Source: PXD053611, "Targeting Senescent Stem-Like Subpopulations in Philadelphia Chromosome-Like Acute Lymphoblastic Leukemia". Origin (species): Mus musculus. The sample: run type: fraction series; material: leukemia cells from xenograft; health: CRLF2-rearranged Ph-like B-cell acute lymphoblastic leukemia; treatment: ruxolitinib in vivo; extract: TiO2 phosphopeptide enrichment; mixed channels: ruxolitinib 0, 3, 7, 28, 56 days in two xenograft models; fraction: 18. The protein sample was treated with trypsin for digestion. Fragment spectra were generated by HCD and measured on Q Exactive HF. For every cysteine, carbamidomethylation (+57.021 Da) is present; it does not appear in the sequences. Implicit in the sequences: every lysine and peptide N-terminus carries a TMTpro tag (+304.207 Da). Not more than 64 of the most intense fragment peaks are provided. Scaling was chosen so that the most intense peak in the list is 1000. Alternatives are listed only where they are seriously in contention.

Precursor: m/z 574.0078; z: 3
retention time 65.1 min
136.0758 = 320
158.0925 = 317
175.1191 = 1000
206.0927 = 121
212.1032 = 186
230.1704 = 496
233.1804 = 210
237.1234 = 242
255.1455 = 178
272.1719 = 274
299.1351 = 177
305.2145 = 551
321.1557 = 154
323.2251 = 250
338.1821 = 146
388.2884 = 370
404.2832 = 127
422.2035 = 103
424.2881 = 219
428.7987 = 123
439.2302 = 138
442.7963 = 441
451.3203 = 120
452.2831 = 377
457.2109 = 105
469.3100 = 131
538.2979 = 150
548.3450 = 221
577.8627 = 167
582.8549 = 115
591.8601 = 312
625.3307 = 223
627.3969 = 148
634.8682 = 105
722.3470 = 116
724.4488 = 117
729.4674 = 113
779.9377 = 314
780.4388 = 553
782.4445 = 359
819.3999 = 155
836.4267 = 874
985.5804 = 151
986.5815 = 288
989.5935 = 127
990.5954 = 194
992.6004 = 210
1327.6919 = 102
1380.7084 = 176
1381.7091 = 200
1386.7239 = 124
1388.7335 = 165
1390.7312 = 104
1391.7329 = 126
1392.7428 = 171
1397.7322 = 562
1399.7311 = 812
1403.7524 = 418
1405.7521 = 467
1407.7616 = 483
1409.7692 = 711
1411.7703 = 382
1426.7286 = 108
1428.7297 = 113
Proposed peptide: FKPNSVTYR (99%)
Elemental formula: C67[13C]14H128N16[15N]4O20
Calculated monoisotopic mass: 1718.9965 Da
Mass error: +3.0 ppm
Intensity explained: 36%
Cleavages seen: 7 of 8
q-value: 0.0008
Neutral mass: 1719.002 Da
Peak assignments: 175.12 (y1); 338.18 (y2); 439.23 (y3); 538.30 (y4); 625.33 (y5); 836.43 (y7); 634.87 (y8++); 452.28 (b1); 442.80 (b2++); 548.35 (b4++); 591.86 (b5++); 158.09 (y1-NH3); 321.16 (y2-NH3); 422.20 (y3-NH3); 722.35 (y6-NH3); 819.40 (y7-NH3); 582.85 (b5-H2O++); 424.29 (a1); 299.14 (internal PNS); 136.08 (Imm-Y); 305.21 (tag ion)